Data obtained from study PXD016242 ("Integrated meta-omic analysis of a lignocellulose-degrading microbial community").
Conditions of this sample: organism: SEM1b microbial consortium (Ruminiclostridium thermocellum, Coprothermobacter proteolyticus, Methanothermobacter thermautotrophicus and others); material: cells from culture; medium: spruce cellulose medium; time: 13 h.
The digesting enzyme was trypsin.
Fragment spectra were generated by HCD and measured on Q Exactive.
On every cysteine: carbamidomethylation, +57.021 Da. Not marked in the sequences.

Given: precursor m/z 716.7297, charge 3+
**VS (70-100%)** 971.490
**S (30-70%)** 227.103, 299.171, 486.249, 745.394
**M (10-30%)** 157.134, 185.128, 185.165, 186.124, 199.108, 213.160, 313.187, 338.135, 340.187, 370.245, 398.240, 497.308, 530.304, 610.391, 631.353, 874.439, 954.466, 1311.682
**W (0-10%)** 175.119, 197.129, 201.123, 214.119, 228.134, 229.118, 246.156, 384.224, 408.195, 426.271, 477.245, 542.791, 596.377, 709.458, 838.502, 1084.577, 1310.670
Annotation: 157.134 -> a2+ | 175.119 -> y1+ | 185.128 -> b2+ | 185.165 -> internal VL-CO | 186.124 -> internal NV-CO | 199.108 -> internal EP-CO | 201.123 -> internal VE-CO | 213.160 -> internal VL | 214.119 -> internal NV | 227.103 -> internal EP | 228.134 -> internal IN | 229.118 -> internal VE | 246.156 -> y2+ | 299.171 -> b3+ | 313.187 -> internal NVV | 340.187 -> internal PEI | 370.245 -> a4+ | 398.240 -> b4+ | 426.271 -> internal INVV | 477.245 -> y9-H2O++ | 486.249 -> y9++ | 497.308 -> b5+ | 530.304 -> y5+ | 542.791 -> y10++ | 610.391 -> b6+ | 631.353 -> y6+ | 709.458 -> b7+ | 745.394 -> y7+ | 838.502 -> b8+ | 874.439 -> y8+ | 954.466 -> y9-NH3+ | 971.490 -> y9+ | 1084.577 -> y10+ | 1310.670 -> y12+ | 1311.682 -> y12+ iso1
Rank 1: AINVVLVEPEIPQ[Deamidated]NTGNIAR (highly likely)
Modified residues: deamidation on Q13 | Chemical formula: C94H158N26O31 | Error: +4.0 ppm | Share of listed intensity explained: 94% | Bond coverage: 15 of 19 | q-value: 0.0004 | Neutral mass: 2147.167 Da | Order not fixed by the main ion series: A1-I2, P9-E10, G16-I18